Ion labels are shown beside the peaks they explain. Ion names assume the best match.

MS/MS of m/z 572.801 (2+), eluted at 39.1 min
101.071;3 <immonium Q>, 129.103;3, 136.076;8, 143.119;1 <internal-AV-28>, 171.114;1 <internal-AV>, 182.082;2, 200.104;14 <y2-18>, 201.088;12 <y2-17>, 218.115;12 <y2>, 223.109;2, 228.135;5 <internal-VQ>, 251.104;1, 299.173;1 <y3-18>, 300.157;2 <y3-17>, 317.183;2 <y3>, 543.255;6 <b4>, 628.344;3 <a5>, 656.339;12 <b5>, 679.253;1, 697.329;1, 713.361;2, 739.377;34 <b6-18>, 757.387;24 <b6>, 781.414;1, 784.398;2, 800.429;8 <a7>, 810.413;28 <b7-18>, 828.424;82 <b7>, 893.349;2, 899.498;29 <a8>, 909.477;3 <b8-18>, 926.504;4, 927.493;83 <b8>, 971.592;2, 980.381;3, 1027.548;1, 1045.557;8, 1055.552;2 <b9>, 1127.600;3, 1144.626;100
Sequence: REQEITAVQA
How sure: 99%
Not ruled out: none
Formula: C47H81N15O18
Matched intensity: 71%
Source protein: Ribosome-binding protein 1 (RRBP1, Q9P2E9)

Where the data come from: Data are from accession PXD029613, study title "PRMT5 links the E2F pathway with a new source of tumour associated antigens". Species of origin: Homo sapiens. Recorded for this sample: strain: HCT116; material: colon cancer cells. No protease was added before measurement. Spectra from Orbitrap Fusion Lumos.